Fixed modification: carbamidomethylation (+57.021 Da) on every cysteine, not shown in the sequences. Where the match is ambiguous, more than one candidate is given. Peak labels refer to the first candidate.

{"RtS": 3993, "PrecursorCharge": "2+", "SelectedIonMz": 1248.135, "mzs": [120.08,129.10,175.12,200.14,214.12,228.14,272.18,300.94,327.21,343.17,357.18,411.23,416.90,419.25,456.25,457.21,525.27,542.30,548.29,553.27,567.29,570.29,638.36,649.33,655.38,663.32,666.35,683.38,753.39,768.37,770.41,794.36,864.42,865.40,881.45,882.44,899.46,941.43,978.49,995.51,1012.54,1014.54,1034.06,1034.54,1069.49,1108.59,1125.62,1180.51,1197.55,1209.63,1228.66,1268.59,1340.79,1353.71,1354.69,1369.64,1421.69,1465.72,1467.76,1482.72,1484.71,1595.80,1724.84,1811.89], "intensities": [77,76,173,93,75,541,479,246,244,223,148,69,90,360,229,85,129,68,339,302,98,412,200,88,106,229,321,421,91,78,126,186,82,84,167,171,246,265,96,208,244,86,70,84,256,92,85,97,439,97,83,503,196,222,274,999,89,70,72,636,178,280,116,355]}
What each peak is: y1 +R at 175.12 | y2 +P at 272.18 | y3 +F at 419.25 | y4 +E at 548.29 | y5 +D at 663.32 | y6 +M at 794.36 | y7 +F at 941.43 | y8 +Q at 1069.49 | y9 +Q at 1197.55 | y10 +A at 1268.59 | y11 +T at 1369.64 | y12 +I at 1482.72 | y13 +I at 1595.80 | y15 +SE at 1811.89 | b2 +LN at 228.14 | b3 +V at 327.21 | b4 +E at 456.25 | b5 +N at 570.29 | b6 +I at 683.38 | b7 +S at 770.41 | b8 +E at 899.46 | b9 +I at 1012.54 | b10 +I at 1125.62 | b5-NH3 at 553.27 | b6-NH3 at 666.35 | b7-NH3 at 753.39 | b8-H2O at 881.45 | b8-NH3 at 882.44 | b9-NH3 at 995.51 | b10-NH3 at 1108.59 | a2 at 200.14 | a5 at 542.30 | a6 at 655.38 | internal NV at 214.12 | internal NVE at 343.17 | internal ENI at 357.18 | internal NVEN at 457.21 | immonium F at 120.08
Top candidate: LNVENISEIITAQQFMDEFPR at M+1
Probability: 90%
Molecular formula: C110H172N28O36S
Calculated monoisotopic mass: 2493.2210 Da
Precursor neutral mass: 2494.255 Da (M+1 peak)
Order not fixed by the main ion series: L1-N2

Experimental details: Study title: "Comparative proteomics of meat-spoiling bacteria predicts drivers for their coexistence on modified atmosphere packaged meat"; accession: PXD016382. Experimental condition: material: bacterial cells; medium: meat simulation medium; time: exponential growth phase. The enzyme used for digestion was trypsin. The peptide ions were fragmented by HCD; the mass spectrometer was Q Exactive HF-X.